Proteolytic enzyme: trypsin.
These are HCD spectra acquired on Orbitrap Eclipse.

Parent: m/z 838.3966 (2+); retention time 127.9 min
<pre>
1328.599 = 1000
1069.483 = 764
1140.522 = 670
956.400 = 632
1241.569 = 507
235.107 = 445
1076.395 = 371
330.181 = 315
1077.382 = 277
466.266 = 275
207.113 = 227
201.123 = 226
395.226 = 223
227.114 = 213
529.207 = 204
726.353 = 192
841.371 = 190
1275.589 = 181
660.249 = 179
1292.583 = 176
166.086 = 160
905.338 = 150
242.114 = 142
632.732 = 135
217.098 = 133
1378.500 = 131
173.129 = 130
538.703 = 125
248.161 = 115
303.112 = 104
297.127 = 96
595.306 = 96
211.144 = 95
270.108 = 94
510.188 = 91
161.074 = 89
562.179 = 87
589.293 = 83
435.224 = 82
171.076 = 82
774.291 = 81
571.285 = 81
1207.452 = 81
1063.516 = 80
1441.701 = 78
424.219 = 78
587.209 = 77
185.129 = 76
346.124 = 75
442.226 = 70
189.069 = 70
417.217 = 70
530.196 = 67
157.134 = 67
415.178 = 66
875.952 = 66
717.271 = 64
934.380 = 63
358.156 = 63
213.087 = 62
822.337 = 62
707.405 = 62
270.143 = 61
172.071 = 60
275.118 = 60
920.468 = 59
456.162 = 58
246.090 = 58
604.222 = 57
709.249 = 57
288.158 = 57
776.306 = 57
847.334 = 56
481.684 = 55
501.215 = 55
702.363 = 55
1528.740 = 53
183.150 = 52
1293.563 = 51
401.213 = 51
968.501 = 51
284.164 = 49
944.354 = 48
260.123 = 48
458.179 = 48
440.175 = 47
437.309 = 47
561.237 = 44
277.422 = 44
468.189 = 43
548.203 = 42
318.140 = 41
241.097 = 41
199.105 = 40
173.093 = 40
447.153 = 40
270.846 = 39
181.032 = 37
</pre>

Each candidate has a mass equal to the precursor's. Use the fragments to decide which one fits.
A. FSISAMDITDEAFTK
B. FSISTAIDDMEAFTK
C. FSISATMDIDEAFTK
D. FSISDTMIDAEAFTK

It is B, FSISTAIDDMEAFTK.

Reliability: 99%
Fragment annotation: AI-CO internal = 157.134 | TA internal = 173.093 | SI-CO internal = 173.129 | AI internal = 185.129 | SI internal = 201.123 | a2 = 207.113 | b2-H2O = 217.098 | b2 = 235.107 | STA-H2O internal = 242.114 | y2 = 248.161 | STA internal = 260.123 | b3-H2O = 330.181 | y3 = 395.226 | AIDD internal = 415.178 | b4-H2O = 417.217 | b4 = 435.224 | DMEA internal = 447.153 | y4 = 466.266 | b6-H2O = 589.293 | y5 = 595.306 | y6 = 726.353 | y7 = 841.371 | y8 = 956.400 | y9 = 1069.483 | y10 = 1140.522 | y11 = 1241.569 | y12 = 1328.599 | y13 = 1441.701 | y14 = 1528.740
Likely interfering peptide: DPGMGAMGGMGGGMGGGMF, 2+, precursor 837.81. Ions: y1 = 166.086 | b2 = 213.087 | b3 = 270.108 | y2 = 297.127 | y5 = 468.189 | b6 = 529.207 | b7 = 660.249 | b8 = 717.271 | b9 = 774.291 | b13 = 1076.395 | b17 = 1378.500